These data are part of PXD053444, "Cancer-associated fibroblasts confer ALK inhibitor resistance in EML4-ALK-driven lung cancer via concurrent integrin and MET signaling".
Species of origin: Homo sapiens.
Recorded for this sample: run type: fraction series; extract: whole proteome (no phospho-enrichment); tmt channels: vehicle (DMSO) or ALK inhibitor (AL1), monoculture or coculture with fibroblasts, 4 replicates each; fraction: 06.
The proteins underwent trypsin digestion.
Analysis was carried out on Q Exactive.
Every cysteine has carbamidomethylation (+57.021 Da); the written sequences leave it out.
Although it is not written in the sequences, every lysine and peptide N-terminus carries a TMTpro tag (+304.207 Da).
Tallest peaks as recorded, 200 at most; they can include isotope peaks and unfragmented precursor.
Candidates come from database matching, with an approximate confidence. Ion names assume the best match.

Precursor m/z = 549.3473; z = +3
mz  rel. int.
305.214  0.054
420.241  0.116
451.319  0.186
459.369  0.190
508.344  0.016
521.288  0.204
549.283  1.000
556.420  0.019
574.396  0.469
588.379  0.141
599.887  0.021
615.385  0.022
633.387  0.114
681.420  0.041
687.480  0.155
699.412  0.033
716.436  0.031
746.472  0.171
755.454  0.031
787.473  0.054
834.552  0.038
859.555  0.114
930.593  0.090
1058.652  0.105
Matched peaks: y1 at 451.319; b4 at 746.472; y2 at 588.379; b5 at 859.555; b3 at 633.387; b7 at 1058.652; b6 at 930.593; y4 at 787.473; tag ion at 305.214; y3-NH3 at 699.412; y3 at 716.436
Top candidate: LQSLLAQHK (confidence 99%)
Intensity explained: 32%
Backbone bonds with an ion: 6 of 8
Protein: Nesprin-3 (SYNE3, Q6ZMZ3)
Protein's organism: Homo sapiens
Measured neutral mass: 1645.020 Da
Residues the ladder does not order: L1-S3